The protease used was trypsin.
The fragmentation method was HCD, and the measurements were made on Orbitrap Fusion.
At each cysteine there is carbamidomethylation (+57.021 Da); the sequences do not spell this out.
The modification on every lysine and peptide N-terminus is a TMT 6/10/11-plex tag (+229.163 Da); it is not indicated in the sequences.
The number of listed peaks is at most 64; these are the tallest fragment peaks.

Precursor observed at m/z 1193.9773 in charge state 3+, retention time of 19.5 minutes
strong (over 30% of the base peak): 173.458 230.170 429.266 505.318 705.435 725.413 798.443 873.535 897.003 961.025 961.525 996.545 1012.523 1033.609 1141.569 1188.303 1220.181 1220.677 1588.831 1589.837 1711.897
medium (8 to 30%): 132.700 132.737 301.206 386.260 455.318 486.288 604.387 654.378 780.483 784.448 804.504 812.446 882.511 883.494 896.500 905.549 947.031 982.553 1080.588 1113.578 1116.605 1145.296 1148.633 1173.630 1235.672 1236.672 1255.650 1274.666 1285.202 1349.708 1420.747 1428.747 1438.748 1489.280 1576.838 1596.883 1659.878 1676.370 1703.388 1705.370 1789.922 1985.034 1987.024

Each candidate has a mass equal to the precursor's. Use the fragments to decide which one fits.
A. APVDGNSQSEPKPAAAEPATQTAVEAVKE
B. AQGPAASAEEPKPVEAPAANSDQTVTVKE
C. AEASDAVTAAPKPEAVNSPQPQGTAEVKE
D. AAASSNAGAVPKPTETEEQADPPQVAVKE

The answer is B.

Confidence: confident
Ion assignments: 230.170 -> tag ion | 301.206 -> b_1 | 429.266 -> b_2 | 455.318 -> PK internal | 486.288 -> b_3 | 505.318 -> y_2 | 604.387 -> y_3 | 654.378 -> b_5 | 705.435 -> y_4 | 725.413 -> b_6 | 780.483 -> PKPVE internal | 784.448 -> a_7 | 798.443 -> b_12²⁺ | 804.504 -> y_5 | 812.446 -> b_7 | 896.500 -> b_14²⁺ | 897.003 -> b_14²⁺ 13C | 905.549 -> y_6 | 961.025 -> b_15²⁺ | 961.525 -> b_15²⁺ 13C | 996.545 -> b_16²⁺ | 1012.523 -> b_9 | 1033.609 -> y_7 | 1080.588 -> b_18²⁺ | 1113.578 -> a_10 | 1141.569 -> b_10 | 1148.633 -> y_8 | 1188.303 -> precursor-NH3³⁺ | 1220.181 -> y_19²⁺ | 1220.677 -> y_19²⁺ 13C | 1235.672 -> y_9 | 1236.672 -> y_9 13C | 1349.708 -> y_10 | 1420.747 -> y_11 | 1588.831 -> y_13 | 1589.837 -> y_13 13C | 1659.878 -> y_14 | 1985.034 -> y_17